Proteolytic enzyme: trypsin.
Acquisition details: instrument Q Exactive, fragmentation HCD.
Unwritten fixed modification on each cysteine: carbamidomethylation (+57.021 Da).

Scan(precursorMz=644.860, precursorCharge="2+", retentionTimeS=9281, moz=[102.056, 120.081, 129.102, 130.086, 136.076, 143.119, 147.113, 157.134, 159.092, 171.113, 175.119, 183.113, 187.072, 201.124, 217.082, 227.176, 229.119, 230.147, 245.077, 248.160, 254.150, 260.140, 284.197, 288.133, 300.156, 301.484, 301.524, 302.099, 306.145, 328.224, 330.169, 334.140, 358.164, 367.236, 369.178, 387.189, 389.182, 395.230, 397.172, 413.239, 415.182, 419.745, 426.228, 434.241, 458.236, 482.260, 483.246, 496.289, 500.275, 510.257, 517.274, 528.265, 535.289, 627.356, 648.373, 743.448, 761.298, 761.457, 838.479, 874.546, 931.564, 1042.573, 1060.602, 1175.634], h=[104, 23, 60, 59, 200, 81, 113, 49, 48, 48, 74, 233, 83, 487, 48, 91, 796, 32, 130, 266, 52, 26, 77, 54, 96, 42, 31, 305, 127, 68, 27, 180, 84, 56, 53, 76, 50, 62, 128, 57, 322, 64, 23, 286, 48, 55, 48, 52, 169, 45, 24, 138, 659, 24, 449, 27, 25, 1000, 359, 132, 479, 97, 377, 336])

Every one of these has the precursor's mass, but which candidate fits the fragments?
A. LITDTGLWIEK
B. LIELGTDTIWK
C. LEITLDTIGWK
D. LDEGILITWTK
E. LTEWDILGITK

The peptide is LDEGILITWTK (D). Matched b and y fragment ions: 4 for A, 3 for B, 2 for C, 14 for D and 3 for E.

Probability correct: 99%
Interpreted peaks: {"147.113": "y1", "248.160": "y2", "434.241": "y3", "535.289": "y4", "648.373": "y5", "761.457": "y6", "874.546": "y7", "931.564": "y8", "1060.602": "y9", "1175.634": "y10", "229.119": "b2", "358.164": "b3", "415.182": "b4", "528.265": "b5", "129.102": "y1-H2O", "130.086": "y1-NH3", "230.147": "y2-H2O", "517.274": "y4-H2O", "743.448": "y6-H2O", "397.172": "b4-H2O", "510.257": "b5-H2O", "201.124": "a2", "330.169": "a3", "387.189": "a4", "500.275": "a5", "143.119": "int(GI-CO)", "171.113": "int(GI)", "187.072": "int(EG)", "217.082": "int(DE-CO)", "227.176": "int(IL)", "245.077": "int(DE)", "260.140": "int(TW-CO)", "284.197": "int(GIL)", "288.133": "int(TW)", "300.156": "int(EGI)", "302.099": "int(DEG)", "328.224": "int(LIT)", "389.182": "int(TWT)", "413.239": "int(EGIL)", "102.056": "imm. E", "159.092": "imm. W"}